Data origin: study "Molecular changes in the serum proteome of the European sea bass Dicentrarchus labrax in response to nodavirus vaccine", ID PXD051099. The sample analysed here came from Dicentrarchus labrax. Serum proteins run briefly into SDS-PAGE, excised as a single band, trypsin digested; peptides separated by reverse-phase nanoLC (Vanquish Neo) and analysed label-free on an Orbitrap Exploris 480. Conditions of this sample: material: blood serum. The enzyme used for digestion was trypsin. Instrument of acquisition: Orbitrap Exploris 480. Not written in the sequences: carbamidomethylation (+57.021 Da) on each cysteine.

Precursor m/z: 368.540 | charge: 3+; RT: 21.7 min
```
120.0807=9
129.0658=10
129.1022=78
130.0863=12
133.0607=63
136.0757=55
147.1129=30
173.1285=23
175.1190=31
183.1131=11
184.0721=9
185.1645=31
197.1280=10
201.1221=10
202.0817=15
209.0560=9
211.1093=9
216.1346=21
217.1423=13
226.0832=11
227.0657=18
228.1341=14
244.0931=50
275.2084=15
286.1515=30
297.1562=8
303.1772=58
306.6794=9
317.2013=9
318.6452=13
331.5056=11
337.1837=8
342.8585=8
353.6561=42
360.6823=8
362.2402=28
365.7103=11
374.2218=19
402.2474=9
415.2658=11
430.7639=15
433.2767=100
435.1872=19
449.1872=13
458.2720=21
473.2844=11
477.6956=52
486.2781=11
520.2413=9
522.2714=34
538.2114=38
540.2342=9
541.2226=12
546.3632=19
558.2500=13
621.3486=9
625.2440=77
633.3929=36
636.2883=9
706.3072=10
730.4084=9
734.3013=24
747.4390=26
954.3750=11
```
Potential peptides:
  DQLNSLASKK | 0.99
Mods: none
Molecular formula: C46H82N14O17
Monoisotopic mass: 1102.5982 Da
Cleavages seen: 8 of 9
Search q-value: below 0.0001
Taxon: Dicentrarchus labrax
Stretches of unproven order: D1-Q2
Labelled peaks:
- 147.1129: y1
- 275.2084: y2
- 362.2402: y3
- 433.2767: y4
- 217.1423: y4^2+
- 546.3632: y5
- 633.3929: y6
- 317.2013: y6^2+
- 747.4390: y7
- 374.2218: y7^2+
- 430.7639: y8^2+
- 244.0931: b2
- 558.2500: b5
- 129.1022: y1-H2O
- 130.0863: y1-NH3
- 415.2658: y4-H2O
- 730.4084: y7-NH3
- 365.7103: y7-NH3^2+
- 486.2781: y9-NH3^2+
- 226.0832: b2-H2O
- 227.0657: b2-NH3
- 541.2226: b5-NH3